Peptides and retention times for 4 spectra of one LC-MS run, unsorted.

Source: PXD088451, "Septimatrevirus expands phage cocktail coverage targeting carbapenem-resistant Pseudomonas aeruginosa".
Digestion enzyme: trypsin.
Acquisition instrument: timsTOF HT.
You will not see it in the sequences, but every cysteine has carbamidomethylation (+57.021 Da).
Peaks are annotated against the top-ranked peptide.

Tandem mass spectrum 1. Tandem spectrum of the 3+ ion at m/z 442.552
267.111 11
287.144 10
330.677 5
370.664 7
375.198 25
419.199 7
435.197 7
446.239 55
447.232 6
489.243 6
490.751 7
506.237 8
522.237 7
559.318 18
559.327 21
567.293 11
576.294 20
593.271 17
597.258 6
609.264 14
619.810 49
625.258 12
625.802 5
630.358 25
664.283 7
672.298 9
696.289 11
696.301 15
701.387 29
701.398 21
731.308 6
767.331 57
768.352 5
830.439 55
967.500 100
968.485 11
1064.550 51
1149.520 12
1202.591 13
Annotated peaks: y3 +AER = 375.198 | y4 +A = 446.239 | y5 +I = 559.318 | y6 +A = 630.358 | y7 +A = 701.398 | y8 +E = 830.439 | y9 +H = 967.500 | y10 +P = 1064.550 | y11++ +S = 576.294 | y12++ +S = 619.810 | b6 = 625.258 | b7 +A = 696.289 | b8 +A = 767.331 | y11-H2O++ = 567.293 | int. HE = 267.111 | int. PHEA = 435.197 | int. PHEAA = 506.237
Likeliest peptide: SSSPHEAAIAAER
Confidence in the match: high, 99%
RT: 27.9 min

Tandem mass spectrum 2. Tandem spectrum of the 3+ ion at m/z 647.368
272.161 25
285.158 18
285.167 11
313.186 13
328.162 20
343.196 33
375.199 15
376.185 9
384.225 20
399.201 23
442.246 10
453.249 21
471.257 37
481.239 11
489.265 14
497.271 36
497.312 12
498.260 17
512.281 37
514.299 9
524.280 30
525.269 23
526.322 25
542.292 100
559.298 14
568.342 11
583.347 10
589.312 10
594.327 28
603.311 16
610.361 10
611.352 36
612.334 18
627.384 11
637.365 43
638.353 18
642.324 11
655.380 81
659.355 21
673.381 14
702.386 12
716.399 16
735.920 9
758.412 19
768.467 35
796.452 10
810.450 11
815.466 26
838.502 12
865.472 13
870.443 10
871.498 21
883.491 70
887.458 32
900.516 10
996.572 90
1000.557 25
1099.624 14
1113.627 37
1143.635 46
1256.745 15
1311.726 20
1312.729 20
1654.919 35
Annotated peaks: b3 +SAI = 272.161 | b4 +A = 343.196 | b5 +Q = 471.257 | b6 +A = 542.292 | b7 +L = 655.380 | b8 +L = 768.467 | b9 +D = 883.491 | b10 +L = 996.572 | b11 +F = 1143.635 | b12 +L = 1256.745 | b16 = 1654.919 | b5-H2O = 453.249 | b6-H2O = 524.280 | b6-NH3 = 525.269 | b7-H2O = 637.365 | b7-NH3 = 638.353 | b9-H2O = 865.472 | a6 = 514.299 | a7 = 627.384 | int. VNA = 285.158 | int. IAQ = 313.186 | int. NVN = 328.162 | int. DLF = 376.185 | int. AIAQ = 384.225 | int. NVNA = 399.201
Likeliest peptide: SAIAQALLDLFLNVNAVPA
Confidence in the match: high, 99%
RT: 105.6 min

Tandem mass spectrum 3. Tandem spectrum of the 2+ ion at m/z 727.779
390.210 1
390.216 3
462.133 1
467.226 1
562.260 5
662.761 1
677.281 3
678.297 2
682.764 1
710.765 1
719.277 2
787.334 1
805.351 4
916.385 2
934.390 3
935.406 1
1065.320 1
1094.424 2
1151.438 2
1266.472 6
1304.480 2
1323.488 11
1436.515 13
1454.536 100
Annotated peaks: y3 +GWK = 390.216 | y5 +GD = 562.260 | y6 +D = 677.281 | y7 +Q = 805.351 | y8 +E = 934.390 | y9 +C = 1094.424 | y10 +G = 1151.438 | y11 +N(+0.98) = 1266.472 | y12 +G = 1323.488 | b10 = 1065.320 | y7-H2O = 787.334 | y8-H2O = 916.385 | prec = 1454.536
Likeliest peptide: MGN(+0.98)GCEQDGDGWK
Confidence in the match: fairly high, 90%
RT: 34.3 min

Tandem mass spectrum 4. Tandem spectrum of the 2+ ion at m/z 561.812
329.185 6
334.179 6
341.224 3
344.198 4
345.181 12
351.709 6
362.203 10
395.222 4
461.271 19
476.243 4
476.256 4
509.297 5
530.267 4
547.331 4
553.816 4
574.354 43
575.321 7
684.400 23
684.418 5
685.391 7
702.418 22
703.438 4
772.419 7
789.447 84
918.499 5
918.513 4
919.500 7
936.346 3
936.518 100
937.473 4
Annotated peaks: y3 +QSK = 362.203 | y4 +V = 461.271 | y5 +L = 574.354 | y6 +Q = 702.418 | y6++ = 351.709 | y7 +S = 789.447 | y7++ = 395.222 | y8 +F = 936.518 | b3 +SVF = 334.179 | y3-H2O = 344.198 | y3-NH3 = 345.181 | y6-H2O = 684.400 | y6-NH3 = 685.391 | y7-NH3 = 772.419 | y8-H2O = 918.499 | y8-NH3 = 919.500 | y9-H2O++ = 509.297
Likeliest peptide: SVFSQLVQSK
Confidence in the match: high, 99%
RT: 62.5 min